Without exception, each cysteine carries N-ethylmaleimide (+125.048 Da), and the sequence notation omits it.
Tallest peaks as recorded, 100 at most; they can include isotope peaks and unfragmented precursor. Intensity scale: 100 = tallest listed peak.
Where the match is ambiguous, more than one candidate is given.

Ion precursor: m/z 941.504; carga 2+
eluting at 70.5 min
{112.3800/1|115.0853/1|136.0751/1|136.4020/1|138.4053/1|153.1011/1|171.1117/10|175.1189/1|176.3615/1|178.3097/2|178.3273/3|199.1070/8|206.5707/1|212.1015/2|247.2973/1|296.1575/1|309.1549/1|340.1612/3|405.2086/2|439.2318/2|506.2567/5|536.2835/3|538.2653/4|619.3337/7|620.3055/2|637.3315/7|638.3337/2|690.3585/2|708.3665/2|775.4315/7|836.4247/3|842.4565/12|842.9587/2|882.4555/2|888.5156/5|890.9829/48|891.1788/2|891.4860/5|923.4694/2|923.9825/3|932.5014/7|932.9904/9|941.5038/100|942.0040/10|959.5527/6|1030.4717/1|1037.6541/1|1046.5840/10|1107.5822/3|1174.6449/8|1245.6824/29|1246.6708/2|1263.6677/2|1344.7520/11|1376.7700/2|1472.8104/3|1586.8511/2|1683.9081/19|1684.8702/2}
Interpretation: TPPNQVAQSALGVLTTER
Probability correct: 99%
Molecular formula: C80H136N24O28
Intensity explained: 91%
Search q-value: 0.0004
Precursor neutral mass: 1880.993 Da
Labelled peaks: 175.1189 y1; 405.2086 y3; 506.2567 y4; 775.4315 y7; 888.5156 y8; 959.5527 y9; 1046.5840 y10; 1174.6449 y11; 1245.6824 y12; 1344.7520 y13; 1472.8104 y14; 1586.8511 y15; 1683.9081 y16; 842.4565 y16 2+; 890.9829 y17 2+; 199.1070 b2; 296.1575 b3; 538.2653 b5; 637.3315 b6; 708.3665 b7; 836.4247 b8; 923.4694 b9; 1107.5822 b11; 1263.6677 b13; 620.3055 b6-NH3; 690.3585 b7-H2O; 171.1117 a2; 932.5014 precursor-H2O 2+; 932.9904 precursor-NH3 2+; 941.5038 precursor 2+; 212.1015 PN internal; 309.1549 PPN internal; 340.1612 PNQ internal; 439.2318 PNQV internal; 536.2835 PPNQV internal; 638.3337 b6 iso1; 842.9587 y16 2+ iso1; 891.4860 y17 2+ iso1; 942.0040 precursor 2+ iso1

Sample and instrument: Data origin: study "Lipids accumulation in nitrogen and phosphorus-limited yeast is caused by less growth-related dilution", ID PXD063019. Species listed for the study: Yarrowia lipolytica and Rhodotorula toruloides. Experimental condition: strain: IFO0880; material: cells; method: label-free data-dependent acquisition, Orbitrap Fusion Lumos. Protease used: trypsin. Fragmentation | HCD.